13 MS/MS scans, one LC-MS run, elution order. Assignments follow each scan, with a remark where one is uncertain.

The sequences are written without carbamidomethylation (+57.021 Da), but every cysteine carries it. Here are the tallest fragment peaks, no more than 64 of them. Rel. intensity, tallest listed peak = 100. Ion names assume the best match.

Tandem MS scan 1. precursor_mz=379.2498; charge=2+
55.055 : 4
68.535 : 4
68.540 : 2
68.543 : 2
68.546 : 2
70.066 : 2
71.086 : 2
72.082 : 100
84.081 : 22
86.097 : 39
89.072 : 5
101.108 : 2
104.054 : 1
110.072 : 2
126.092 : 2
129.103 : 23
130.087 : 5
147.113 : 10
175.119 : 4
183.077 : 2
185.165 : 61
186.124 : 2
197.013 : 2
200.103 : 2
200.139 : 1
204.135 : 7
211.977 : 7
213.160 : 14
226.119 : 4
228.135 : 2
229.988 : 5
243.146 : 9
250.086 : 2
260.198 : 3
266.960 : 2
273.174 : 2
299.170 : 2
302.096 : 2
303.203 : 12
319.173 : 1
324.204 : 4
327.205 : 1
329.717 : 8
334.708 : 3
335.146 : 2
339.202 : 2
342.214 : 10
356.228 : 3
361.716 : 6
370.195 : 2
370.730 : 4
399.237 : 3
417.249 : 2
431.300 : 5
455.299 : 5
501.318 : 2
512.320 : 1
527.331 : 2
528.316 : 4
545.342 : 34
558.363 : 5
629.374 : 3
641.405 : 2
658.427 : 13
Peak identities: y1 +K 147.113 | y2 +G 204.135 | y3 +V 303.203 | y4 +K 431.300 | y5 +N 545.342 | y5 2+ 273.174 | y6 +L 658.427 | y6 2+ 329.717 | b2 +VL 213.160 | b3 +N 327.205 | b4 +K 455.299 | y1-H2O 129.103 | y1-NH3 130.087 | y2-H2O 186.124 | y5-NH3 528.316 | y6-NH3 641.405 | a2 185.165 | LN-CO internal 200.139 | LN internal 228.135 | NK internal 243.146 | NKV internal 342.214 | LNK internal 356.228 | NKVG internal 399.237 | V immonium 72.082 | K-NH3 immonium 84.081 | L/I immonium 86.097 | K immonium 101.108
Top candidate: VLNKVGK, probability 99%
Chemical formula: C34H64N10O9
Calculated monoisotopic mass: 756.4858 Da
Measured neutral mass: 756.485 Da
Order not shown by the fragments: none

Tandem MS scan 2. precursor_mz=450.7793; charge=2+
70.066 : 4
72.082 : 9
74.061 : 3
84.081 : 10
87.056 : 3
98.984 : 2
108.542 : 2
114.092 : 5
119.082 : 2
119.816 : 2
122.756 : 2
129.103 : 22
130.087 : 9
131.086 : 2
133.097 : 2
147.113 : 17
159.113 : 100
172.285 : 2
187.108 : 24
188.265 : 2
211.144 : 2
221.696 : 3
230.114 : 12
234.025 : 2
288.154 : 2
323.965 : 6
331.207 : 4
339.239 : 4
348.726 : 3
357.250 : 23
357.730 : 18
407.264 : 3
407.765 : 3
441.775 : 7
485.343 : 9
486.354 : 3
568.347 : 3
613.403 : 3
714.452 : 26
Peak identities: y1 +K 147.113 | y3 +PI 357.250 | y4 +K 485.343 | y5 +Q 613.403 | y6 +T 714.452 | y6 2+ 357.730 | y7 2+ +V 407.264 | b2 +SV 187.108 | b3 +T 288.154 | y1-H2O 129.103 | y1-NH3 130.087 | y3-H2O 339.239 | y6-H2O 2+ 348.726 | a2 159.113 | prec-H2O 2+ 441.775 | PI internal 211.144 | TQ internal 230.114 | P immonium 70.066 | V immonium 72.082 | T immonium 74.061 | K-NH3 immonium 84.081 | y7 2+ isotope 407.765
Top candidate: SVTQKPIK, probability 99%
Chemical formula: C40H73N11O12
Calculated monoisotopic mass: 899.5440 Da
Measured neutral mass: 899.544 Da
Order not shown by the fragments: P6-I7

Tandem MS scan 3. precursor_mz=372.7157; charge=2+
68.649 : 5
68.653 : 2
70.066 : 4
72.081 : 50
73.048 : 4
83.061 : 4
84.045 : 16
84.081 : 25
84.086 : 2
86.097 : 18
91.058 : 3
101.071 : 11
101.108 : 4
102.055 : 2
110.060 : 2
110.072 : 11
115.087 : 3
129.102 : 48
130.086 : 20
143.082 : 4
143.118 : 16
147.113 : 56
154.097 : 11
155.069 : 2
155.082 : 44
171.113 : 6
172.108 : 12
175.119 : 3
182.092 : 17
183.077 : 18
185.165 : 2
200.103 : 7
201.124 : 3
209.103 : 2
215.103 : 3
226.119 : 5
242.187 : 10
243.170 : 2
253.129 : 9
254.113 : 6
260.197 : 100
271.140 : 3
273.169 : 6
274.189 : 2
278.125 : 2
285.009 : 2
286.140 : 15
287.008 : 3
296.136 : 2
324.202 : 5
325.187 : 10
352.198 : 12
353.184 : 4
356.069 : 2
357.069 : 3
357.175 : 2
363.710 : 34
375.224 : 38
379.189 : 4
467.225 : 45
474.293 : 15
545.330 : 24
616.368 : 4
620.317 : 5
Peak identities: y1 +K 147.113 | y2 +L 260.197 | y3 +D 375.224 | y4 +V 474.293 | y5 +A 545.330 | y5 2+ 273.169 | y6 +A 616.368 | b2 +QA 200.103 | b3 +A 271.140 | y1-H2O 129.102 | y1-NH3 130.086 | y2-H2O 242.187 | y2-NH3 243.170 | b2-H2O 182.092 | b2-NH3 183.077 | b3-H2O 253.129 | b3-NH3 254.113 | b4-H2O 352.198 | b4-NH3 353.184 | b5-H2O 467.225 | a1 101.071 | a2 172.108 | prec-H2O 2+ 363.710 | AA-CO internal 115.087 | AA internal 143.082 | AV-CO internal 143.118 | AV internal 171.113 | VD internal 215.103 | AVD internal 286.140 | AAVD internal 357.175 | V immonium 72.081 | Q-NH3 immonium 84.045 | K-NH3 immonium 84.081 | L/I immonium 86.097 | K immonium 101.108
Top candidate: QAAVDLK, probability 99%
Chemical formula: C32H57N9O11
Calculated monoisotopic mass: 743.4178 Da
Measured neutral mass: 743.417 Da
Order not shown by the fragments: none

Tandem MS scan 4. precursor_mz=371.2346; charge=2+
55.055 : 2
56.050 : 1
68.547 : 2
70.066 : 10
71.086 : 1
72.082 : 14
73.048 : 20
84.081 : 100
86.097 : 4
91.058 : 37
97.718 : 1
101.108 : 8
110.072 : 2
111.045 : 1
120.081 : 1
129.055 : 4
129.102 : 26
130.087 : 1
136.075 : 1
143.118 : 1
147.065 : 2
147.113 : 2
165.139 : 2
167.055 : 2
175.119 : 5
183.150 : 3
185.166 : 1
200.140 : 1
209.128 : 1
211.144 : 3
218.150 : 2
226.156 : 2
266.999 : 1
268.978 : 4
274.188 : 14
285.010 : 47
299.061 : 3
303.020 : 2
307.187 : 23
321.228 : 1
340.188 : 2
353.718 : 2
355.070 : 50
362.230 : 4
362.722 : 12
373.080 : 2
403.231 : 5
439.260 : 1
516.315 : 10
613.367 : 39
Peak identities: y1 +K 147.113 | y6 613.367 | y6 2+ 307.187 | b2 +KA 200.140 | y1-H2O 129.102 | y1-NH3 130.087 | y2-H2O 226.156 | a1 101.108 | prec-H2O 2+ 362.230 | prec-NH3 2+ 362.722 | P immonium 70.066 | V immonium 72.082 | K-NH3 immonium 84.081
Top candidate: KAVAQPK, probability 70%
Measured neutral mass: 740.455 Da

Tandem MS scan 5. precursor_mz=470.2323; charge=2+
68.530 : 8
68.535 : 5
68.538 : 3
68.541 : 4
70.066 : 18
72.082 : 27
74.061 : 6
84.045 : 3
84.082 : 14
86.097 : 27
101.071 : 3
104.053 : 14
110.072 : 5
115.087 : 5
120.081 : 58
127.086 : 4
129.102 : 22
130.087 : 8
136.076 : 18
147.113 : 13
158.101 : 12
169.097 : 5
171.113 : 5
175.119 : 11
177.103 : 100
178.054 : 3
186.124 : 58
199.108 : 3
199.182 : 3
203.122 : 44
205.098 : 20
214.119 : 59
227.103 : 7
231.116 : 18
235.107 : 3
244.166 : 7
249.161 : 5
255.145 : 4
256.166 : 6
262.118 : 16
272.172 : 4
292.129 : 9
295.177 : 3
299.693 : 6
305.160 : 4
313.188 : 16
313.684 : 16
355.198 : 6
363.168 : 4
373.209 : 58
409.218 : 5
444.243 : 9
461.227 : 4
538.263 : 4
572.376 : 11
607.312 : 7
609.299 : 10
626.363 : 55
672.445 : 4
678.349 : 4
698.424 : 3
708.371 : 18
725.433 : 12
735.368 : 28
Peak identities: y1 +K 147.113 | y3 +PE 373.209 | y4 +A 444.243 | y5 +Y 607.312 | y6 +A 678.349 | y7 +G 735.368 | b2 +GF 205.098 | b3 +G 262.118 | y1-H2O 129.102 | y1-NH3 130.087 | y3-H2O 355.198 | a2 177.103 | prec-H2O 2+ 461.227 | GAY internal 292.129 | GAYA internal 363.168 | P immonium 70.066 | E-H2O immonium 84.045 | K-NH3 immonium 84.082 | F immonium 120.081 | Y immonium 136.076
Top candidate: GFGAYAPEK, probability 99%
Chemical formula: C44H62N10O13
Calculated monoisotopic mass: 938.4498 Da
Species: Staphylococcus aureus
Measured neutral mass: 938.450 Da
Order not shown by the fragments: G1-F2, P7-E8

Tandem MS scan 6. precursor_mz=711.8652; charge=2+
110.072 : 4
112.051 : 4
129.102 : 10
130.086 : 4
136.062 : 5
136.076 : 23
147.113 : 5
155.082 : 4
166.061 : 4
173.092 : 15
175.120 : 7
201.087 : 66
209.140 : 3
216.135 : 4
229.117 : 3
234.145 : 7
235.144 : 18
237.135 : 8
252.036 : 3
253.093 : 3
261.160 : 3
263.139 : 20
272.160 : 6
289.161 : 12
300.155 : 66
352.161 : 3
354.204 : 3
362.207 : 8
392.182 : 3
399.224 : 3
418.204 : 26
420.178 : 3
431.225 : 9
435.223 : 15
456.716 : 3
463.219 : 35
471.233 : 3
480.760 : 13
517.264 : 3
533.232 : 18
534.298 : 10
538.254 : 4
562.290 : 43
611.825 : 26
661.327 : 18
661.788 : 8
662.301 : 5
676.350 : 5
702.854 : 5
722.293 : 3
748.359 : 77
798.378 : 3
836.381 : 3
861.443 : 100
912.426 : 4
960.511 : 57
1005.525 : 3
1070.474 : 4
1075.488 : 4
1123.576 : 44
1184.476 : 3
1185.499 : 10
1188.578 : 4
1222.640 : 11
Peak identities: y1 +R 175.120 | y3 +GG 289.161 | y4 +E 418.204 | y5 +D 533.232 | y6 +K 661.327 | y7 +S 748.359 | y8 +L 861.443 | y8 2+ 431.225 | y9 +V 960.511 | y9 2+ 480.760 | y10 +Y 1123.576 | y11 +V 1222.640 | y11 2+ 611.825 | y12 2+ +E 676.350 | b2 +AE 201.087 | b3 +V 300.155 | b4 +Y 463.219 | b5 +V 562.290 | b9 1005.525 | a2 173.092 | a3 272.160 | a4 435.223 | prec-H2O 2+ 702.854 | SK internal 216.135 | EV internal 229.117 | VY-CO internal 235.144 | VY internal 263.139 | VYV internal 362.207 | EVY internal 392.182 | Y immonium 136.076
Top candidate: AEVYVLSKDEGGR, probability 99%
Chemical formula: C61H99N17O22
Calculated monoisotopic mass: 1421.7151 Da
Species: Staphylococcus aureus
Measured neutral mass: 1421.716 Da
Order not shown by the fragments: none

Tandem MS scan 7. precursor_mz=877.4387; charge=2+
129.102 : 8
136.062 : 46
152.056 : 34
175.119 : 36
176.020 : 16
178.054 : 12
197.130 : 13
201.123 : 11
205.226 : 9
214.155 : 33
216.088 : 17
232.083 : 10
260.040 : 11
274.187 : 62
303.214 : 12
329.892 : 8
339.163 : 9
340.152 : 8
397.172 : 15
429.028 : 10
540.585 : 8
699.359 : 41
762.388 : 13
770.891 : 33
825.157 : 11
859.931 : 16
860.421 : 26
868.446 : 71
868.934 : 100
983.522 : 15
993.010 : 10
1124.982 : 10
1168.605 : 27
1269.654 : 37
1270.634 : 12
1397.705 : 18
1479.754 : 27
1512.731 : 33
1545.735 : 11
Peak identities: y1 +R 175.119 | y2 +K 303.214 | y8 983.522 | y10 +GQ 1168.605 | y11 +T 1269.654 | y13 +GA 1397.705 | y13 2+ 699.359 | y14 +D 1512.731 | b3-H2O 339.163 | b3-NH3 340.152 | b4-NH3 397.172 | a2 214.155 | prec-H2O 2+ 868.446 | prec-NH3 2+ 868.934
Top candidate: QIDGATGQNAMNHIKR, probability 90%
Chemical formula: C71H120N26O24S
Calculated monoisotopic mass: 1752.8689 Da
Measured neutral mass: 1752.863 Da
Order not shown by the fragments: Q1-I2, G4-A5, G7-Q8, N9-I14

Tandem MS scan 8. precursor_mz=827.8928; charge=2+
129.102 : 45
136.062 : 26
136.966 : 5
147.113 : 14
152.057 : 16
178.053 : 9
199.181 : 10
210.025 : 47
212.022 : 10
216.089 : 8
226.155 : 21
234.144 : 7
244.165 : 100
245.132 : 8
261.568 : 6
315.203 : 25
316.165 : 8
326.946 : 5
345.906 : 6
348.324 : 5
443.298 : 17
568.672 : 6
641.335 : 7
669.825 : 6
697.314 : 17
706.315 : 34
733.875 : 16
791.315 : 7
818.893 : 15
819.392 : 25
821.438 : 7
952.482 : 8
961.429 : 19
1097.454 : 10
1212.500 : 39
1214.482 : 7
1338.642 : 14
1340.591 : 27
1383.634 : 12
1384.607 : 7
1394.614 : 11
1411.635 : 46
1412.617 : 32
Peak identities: y1 +K 147.113 | y2 +P 244.165 | y3 +A 315.203 | y4 +K 443.298 | y10 2+ 641.335 | b9 1097.454 | b10 +D 1212.500 | b11 +K 1340.591 | b12 +A 1411.635 | b12 2+ 706.315 | y1-H2O 129.102 | y2-H2O 226.155 | b12-NH3 1394.614 | b12-H2O 2+ 697.314 | a12 1383.634 | prec-H2O 2+ 818.893 | prec-NH3 2+ 819.392
Top candidate: GSNDRYFQEDKAPK, probability 90%
Chemical formula: C71H107N21O25
Calculated monoisotopic mass: 1653.7747 Da
Species: Staphylococcus aureus
Measured neutral mass: 1653.771 Da
Order not shown by the fragments: G1-D4, R5-E9

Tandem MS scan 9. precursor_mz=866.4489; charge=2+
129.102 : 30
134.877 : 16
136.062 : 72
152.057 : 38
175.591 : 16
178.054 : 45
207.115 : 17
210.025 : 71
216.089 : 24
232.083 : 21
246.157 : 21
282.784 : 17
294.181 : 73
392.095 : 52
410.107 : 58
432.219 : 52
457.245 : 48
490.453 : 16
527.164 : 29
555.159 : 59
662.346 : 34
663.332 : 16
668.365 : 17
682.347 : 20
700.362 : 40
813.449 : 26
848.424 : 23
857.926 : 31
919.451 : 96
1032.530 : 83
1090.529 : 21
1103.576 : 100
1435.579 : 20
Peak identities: y2 +AR 246.157 | y4 +GE 432.219 | y8 848.424 | y9 +A 919.451 | y10 +I 1032.530 | y11 +A 1103.576 | b7 700.362 | b8 +I 813.449 | b7-H2O 682.347 | prec-NH3 2+ 857.926
Top candidate: VEGTNKAIASTIDGEAR, probability 90%
Chemical formula: C71H122N22O28
Calculated monoisotopic mass: 1730.8799 Da
Species: Staphylococcus aureus
Measured neutral mass: 1730.883 Da
Order not shown by the fragments: V1-K6, S10-D13, G14-E15, A16-R17

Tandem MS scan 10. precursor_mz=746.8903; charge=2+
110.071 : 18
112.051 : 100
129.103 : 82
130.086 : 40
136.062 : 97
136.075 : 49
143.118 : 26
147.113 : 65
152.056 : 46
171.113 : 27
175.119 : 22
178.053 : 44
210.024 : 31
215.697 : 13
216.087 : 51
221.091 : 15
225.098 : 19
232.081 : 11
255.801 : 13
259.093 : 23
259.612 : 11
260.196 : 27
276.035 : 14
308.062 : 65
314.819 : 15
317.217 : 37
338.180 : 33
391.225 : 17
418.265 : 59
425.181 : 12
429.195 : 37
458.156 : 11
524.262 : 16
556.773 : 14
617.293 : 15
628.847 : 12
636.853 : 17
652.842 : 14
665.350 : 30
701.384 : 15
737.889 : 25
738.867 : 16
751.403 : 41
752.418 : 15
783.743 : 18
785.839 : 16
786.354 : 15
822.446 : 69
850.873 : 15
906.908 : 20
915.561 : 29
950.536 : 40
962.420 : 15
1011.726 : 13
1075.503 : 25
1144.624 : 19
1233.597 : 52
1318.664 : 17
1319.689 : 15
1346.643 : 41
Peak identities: y1 +K 147.113 | y2 +L 260.196 | y3 +G 317.217 | y4 +T 418.265 | y8 915.561 | y10 +ND 1144.624 | y11 2+ +Q 636.853 | y12 2+ +G 665.350 | b2 +YG 221.091 | b8 962.420 | b9 +I 1075.503 | b11 +TG 1233.597 | b11 2+ 617.293 | b12 +L 1346.643 | y1-H2O 129.103 | y1-NH3 130.086 | a12 1318.664 | prec-H2O 2+ 737.889 | Y immonium 136.075
Top candidate: YGQNDERVITGLK, probability 99%
Chemical formula: C64H105N19O22
Calculated monoisotopic mass: 1491.7682 Da
Species: Staphylococcus aureus
Measured neutral mass: 1491.766 Da
Order not shown by the fragments: N4-D5, E6-V8

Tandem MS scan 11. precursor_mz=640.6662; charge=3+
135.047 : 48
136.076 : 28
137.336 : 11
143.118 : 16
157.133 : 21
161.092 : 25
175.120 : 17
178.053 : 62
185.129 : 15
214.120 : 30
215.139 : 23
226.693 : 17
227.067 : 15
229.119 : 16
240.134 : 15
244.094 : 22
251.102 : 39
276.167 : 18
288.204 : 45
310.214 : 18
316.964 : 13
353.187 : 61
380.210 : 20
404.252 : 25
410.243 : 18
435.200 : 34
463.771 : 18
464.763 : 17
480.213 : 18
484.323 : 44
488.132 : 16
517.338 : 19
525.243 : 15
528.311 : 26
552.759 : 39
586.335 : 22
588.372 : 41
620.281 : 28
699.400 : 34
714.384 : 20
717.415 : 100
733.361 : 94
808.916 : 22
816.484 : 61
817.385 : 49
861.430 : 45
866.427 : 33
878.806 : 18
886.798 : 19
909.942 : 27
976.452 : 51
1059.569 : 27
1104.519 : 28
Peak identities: y3 +KEK 404.252 | y4 +L 517.338 | y5 +A 588.372 | y6 +E 717.415 | y7 +V 816.484 | y9 +DQ 1059.569 | b3 +DYR 435.200 | b5 +QG 620.281 | b6 +L 733.361 | b7 +Q 861.430 | b8 +D 976.452 | b9 +Q 1104.519 | b9 2+ 552.759 | y6-H2O 699.400 | y8-H2O 2+ 463.771 | b8-NH3 2+ 480.213 | a2 251.102 | AL-CO internal 157.133 | AL internal 185.129 | VE internal 229.119 | QD internal 244.094 | Y immonium 136.076
Top candidate: DYRQGLQDQVEALKEK, probability 99%
Chemical formula: C82H134N24O29
Calculated monoisotopic mass: 1918.9749 Da
Species: Staphylococcus aureus
Measured neutral mass: 1918.977 Da
Order not shown by the fragments: D1-R3, Q4-G5, K14-K16

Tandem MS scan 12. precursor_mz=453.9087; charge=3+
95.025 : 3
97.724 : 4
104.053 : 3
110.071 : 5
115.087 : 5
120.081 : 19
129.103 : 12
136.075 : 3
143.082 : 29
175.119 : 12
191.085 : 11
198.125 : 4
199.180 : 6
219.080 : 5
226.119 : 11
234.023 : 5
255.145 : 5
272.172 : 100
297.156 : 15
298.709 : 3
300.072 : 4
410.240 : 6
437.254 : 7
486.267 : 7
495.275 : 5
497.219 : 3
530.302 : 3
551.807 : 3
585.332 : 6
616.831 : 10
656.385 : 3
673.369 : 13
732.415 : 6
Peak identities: y1 +R 175.119 | y2 +P 272.172 | y4 +VD 486.267 | y5 +V 585.332 | b2 +SM 219.080 | y2-NH3 255.145 | b5-H2O 497.219 | a2 191.085 | PQ-CO internal 198.125 | PQ internal 226.119 | PQA internal 297.156 | PQAL internal 410.240 | M immonium 104.053 | F immonium 120.081
Top candidate: SMPQALFVVDPR, probability 99%
Chemical formula: C61H98N16O17S
Calculated monoisotopic mass: 1358.7017 Da
Species: Staphylococcus aureus
Measured neutral mass: 1358.704 Da
Order not shown by the fragments: S1-M2, P3-F7, V9-D10

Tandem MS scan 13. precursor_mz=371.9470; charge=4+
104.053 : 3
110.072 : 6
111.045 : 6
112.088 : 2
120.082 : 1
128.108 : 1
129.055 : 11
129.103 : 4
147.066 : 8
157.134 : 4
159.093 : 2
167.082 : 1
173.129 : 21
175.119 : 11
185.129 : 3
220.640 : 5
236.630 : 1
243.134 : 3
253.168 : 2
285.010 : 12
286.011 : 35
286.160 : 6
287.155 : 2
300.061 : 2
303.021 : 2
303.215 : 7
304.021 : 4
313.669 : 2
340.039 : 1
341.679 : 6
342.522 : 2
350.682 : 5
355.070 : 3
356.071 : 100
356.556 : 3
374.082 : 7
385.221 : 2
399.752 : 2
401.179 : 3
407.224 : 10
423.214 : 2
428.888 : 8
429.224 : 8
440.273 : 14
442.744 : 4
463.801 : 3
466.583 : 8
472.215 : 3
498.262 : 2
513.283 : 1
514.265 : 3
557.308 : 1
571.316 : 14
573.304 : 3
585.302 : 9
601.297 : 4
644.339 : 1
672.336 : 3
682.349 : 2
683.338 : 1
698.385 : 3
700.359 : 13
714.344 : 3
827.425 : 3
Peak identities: y1 +R 175.119 | y2 +K 303.215 | y3 +H 440.273 | y3 2+ 220.640 | y4 +M 571.316 | y4 2+ 286.160 | y5 +E 700.359 | y5 2+ 350.682 | y6 2+ +L 407.224 | y7 2+ +A 442.744 | y10 3+ +RDE 428.888 | y11 3+ +L 466.583 | b4 2+ 236.630 | b5 +E 601.297 | b6 +A 672.336 | y5-H2O 682.349 | y5-NH3 683.338 | y5-H2O 2+ 341.679 | y8-H2O 2+ 498.262 | a2 173.129 | a5 573.304 | a6 644.339 | LRD internal 385.221 | RDE internal 401.179 | RDEA internal 472.215 | LRDE internal 514.265 | M immonium 104.053 | H immonium 110.072 | R-NH3 immonium 112.088 | y10 3+ isotope 429.224
Top candidate: SLRDEALEMHKR, probability 99%
Chemical formula: C61H105N21O20S
Calculated monoisotopic mass: 1483.7565 Da
Measured neutral mass: 1483.759 Da
Order not shown by the fragments: R3-D4

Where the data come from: Organism of origin: Staphylococcus aureus. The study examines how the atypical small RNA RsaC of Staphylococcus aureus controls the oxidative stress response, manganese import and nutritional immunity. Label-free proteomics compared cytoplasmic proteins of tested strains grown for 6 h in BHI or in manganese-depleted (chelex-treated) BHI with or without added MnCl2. Cytoplasmic protein extracts from cells grown 6 h, trypsin digestion, label-free spectral count nanoLC-MS/MS (TripleTOF 5600 or Q Exactive), in triplicate. Sample details: material: cytoplasmic proteins; method: label-free nanoLC-MS/MS. Digestion of the proteins employed trypsin.